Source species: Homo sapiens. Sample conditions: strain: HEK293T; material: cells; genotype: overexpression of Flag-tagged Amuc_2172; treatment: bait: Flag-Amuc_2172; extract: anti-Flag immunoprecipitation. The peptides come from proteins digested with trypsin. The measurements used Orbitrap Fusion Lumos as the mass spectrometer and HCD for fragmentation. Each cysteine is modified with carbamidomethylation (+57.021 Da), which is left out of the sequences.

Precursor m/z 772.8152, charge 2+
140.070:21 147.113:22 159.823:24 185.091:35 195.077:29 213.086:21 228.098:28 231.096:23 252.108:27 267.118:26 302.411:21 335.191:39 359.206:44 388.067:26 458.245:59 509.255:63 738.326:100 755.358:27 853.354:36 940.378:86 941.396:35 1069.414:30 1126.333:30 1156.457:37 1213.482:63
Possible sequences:
#1 ETTGSESDGGDSSSTK, 99%
PTMs: none | Calculated mass: 1543.6122 Da | Precursor mass error: +2.4 ppm | Bond coverage: 10 of 15 | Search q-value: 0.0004 | Source protein: SH3 domain-containing kinase-binding protein 1 (SH3KBP1, Q96B97) | Order taken from the database: E1-T2, G9-D11, S14-T15
Peaks accounted for: 147.11 [y_1] | 335.19 [y_3] | 509.26 [y_5] | 738.33 [y_8] | 853.35 [y_9] | 940.38 [y_10] | 1069.41 [y_11] | 1156.46 [y_12] | 1213.48 [y_13] | 231.10 [b_2] | 213.09 [b_2-H2O]